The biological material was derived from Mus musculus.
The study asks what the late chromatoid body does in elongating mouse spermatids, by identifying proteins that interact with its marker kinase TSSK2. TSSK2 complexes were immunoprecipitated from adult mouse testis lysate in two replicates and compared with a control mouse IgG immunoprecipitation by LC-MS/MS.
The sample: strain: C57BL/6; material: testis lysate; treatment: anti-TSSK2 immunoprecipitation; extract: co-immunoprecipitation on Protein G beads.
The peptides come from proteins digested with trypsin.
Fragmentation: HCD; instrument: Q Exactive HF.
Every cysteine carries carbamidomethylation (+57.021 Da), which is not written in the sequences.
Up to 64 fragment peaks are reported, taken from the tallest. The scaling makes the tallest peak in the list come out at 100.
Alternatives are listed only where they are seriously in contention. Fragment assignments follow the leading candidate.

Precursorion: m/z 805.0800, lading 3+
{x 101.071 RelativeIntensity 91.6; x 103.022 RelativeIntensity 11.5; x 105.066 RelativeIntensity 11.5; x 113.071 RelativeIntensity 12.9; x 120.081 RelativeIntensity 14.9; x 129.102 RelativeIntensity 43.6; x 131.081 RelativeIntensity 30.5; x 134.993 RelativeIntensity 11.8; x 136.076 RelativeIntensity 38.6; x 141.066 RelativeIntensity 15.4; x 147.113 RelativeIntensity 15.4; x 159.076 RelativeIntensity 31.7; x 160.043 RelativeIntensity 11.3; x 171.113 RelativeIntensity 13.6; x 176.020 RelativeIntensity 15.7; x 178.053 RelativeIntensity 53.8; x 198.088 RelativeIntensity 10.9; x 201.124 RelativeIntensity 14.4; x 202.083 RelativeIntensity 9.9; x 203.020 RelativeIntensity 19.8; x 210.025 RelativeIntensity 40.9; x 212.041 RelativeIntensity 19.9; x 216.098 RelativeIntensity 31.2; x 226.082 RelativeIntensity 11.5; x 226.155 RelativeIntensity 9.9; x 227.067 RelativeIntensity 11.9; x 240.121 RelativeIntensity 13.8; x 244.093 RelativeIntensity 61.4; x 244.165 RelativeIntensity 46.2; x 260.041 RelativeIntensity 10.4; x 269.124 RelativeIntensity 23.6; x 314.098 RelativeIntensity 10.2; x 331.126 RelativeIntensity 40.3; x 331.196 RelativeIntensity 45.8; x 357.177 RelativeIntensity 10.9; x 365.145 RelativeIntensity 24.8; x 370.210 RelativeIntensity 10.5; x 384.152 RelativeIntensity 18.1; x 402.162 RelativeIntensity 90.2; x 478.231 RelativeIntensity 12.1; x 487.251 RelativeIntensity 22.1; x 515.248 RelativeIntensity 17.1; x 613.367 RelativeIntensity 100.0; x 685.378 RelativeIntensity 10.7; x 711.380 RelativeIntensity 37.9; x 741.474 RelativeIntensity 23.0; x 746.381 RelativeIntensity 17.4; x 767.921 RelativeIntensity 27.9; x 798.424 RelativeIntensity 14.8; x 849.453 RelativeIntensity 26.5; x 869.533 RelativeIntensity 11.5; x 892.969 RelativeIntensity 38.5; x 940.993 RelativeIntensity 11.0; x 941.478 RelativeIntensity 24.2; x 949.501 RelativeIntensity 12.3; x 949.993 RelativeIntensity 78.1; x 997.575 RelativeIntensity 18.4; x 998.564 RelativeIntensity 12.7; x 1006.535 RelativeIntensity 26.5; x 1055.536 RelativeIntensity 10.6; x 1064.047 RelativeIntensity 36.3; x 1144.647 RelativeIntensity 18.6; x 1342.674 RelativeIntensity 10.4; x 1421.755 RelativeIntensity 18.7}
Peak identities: 613.367 = y6, 101.071 = immonium Q, 402.162 = b4, 949.993 = y16²⁺, 244.093 = QD internal, 244.165 = y2, 331.196 = y3, 129.102 = y1-H2O, 331.126 = SQD internal, 136.076 = immonium Y, 892.969 = y15²⁺, 711.380 = y12²⁺, 1064.047 = y18²⁺, 159.076 = b2, 216.098 = SQ internal, 131.081 = a2, 767.921 = y13²⁺, 1006.535 = y17²⁺, 849.453 = y14²⁺, 365.145 = NSY internal, 941.478 = y16-NH3²⁺, 269.124 = b3-H2O, 487.251 = a5, 1421.755 = y12, 1144.647 = y10, 997.575 = y9, 384.152 = b4-H2O, 515.248 = b5, 141.066 = b2-H2O, 147.113 = y1, 120.081 = immonium F, 201.124 = LS internal, 478.231 = INSY internal, 940.993 = y16-H2O²⁺, 357.177 = QDI internal, 198.088 = SQ-H2O internal, 1055.536 = y18-NH3²⁺, 370.210 = PGKS internal, 226.155 = y2-H2O, 202.083 = NS internal
Potential peptides:
- ASQDINSYLSW(+3.99)FQQKPGKSPK (0.90)
Formula: C108H165N29O34
Precursor mass error: +4.5 ppm
Matched intensity: 76%
Bond coverage: 14 of 20
Order not fixed by the main ion series: A1-S2, S10-W11, Q13-K15, P16-K18